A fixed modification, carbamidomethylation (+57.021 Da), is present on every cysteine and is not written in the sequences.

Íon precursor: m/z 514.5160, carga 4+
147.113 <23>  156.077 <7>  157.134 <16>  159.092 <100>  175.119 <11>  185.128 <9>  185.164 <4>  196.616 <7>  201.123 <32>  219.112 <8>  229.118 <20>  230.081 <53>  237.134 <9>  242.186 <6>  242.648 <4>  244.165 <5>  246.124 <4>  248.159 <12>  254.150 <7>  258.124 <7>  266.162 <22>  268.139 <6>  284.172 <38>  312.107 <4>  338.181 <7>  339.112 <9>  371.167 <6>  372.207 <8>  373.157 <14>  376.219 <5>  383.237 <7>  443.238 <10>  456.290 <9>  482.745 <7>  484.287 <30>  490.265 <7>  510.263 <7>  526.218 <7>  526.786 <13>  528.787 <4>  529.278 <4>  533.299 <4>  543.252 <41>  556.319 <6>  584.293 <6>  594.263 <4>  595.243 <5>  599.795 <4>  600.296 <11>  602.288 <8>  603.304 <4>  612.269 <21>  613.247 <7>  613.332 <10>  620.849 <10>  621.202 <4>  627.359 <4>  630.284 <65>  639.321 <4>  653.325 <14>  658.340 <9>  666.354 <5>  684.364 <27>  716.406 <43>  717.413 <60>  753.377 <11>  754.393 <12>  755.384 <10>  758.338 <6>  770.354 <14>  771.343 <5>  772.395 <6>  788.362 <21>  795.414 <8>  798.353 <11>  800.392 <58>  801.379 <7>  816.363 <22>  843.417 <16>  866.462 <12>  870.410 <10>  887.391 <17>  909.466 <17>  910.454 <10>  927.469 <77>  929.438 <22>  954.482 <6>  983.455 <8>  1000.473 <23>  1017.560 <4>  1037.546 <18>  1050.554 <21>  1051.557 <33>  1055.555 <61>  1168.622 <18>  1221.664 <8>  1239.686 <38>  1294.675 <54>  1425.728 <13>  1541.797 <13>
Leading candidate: QREESWAIKGWAETVHK - very high
Molecular formula: C92H139N27O27
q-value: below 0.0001
Organism: Sordaria macrospora
Measured neutral mass: 2054.035 Da
Order not fixed by the main ion series: Q1-E4, G10-W11
Assigned peaks: 147.113: y1+, 157.134: internal-AI-CO, 159.092: Imm-W, 185.128: internal-AI, 201.123: internal-TV, 237.134: internal-VH, 242.186: internal-IK, 242.648: y4++, 258.124: internal-WA, 266.162: y2-H2O+, 268.139: b2-NH3+, 284.172: y2+, 338.181: internal-TVH, 383.237: y3+, 443.238: internal-KGWA, 484.287: y4+, 510.263: parent-NH3++++, 526.218: b4-NH3+, 543.252: b4+, 584.293: b10-H2O++, 602.288: a5+, 612.269: b5-H2O+, 613.332: y5+, 630.284: b5+, 666.354: y6-H2O+, 684.364: y6+, 798.353: b6-H2O+, 816.363: b6+, 887.391: b7+, 909.466: y8-H2O+, 927.469: y8+, 983.455: b8-NH3+, 1000.473: b8+, 1037.546: y9-H2O+, 1055.555: y9+, 1221.664: y11-H2O+, 1239.686: y11+

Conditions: The specimen is from Sordaria macrospora. Experimental condition: strain: R19027 (wild type); genotype: wild type; genome: PRJNA391581; material: mycelium; time: 7 days; medium: BMM liquid medium; method: trypsin digestion, pH 8. enzyme=trypsin.